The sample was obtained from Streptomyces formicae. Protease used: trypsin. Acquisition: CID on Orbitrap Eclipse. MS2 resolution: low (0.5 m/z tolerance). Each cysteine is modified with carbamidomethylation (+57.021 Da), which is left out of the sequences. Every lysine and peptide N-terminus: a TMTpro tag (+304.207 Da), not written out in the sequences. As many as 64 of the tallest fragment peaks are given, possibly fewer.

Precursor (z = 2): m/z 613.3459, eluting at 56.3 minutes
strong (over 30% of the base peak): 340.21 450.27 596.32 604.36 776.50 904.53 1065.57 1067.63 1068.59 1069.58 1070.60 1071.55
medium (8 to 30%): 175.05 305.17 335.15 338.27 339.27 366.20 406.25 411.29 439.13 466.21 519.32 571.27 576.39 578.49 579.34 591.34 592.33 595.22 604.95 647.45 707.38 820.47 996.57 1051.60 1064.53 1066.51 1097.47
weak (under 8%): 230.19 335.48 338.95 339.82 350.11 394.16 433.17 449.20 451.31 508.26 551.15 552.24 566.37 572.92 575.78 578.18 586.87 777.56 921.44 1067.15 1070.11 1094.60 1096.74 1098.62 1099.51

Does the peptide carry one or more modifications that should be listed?
Modifications to report: none.

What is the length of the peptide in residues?
It has 8 residues.

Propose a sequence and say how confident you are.
TLGAEQFR (99%)

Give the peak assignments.
175.05 (y1); 305.17 (y2-NH3); 406.25 (b1); 433.17 (y3-NH3); 450.27 (y3); 451.31 (y3 M+1); 519.32 (b2); 576.39 (b3); 579.34 (y4); 604.36 (parent-H2O^2+); 647.45 (b4); 707.38 (y6); 776.50 (b5); 777.56 (b5 M+1); 820.47 (y7); 904.53 (b6); 1051.60 (b7)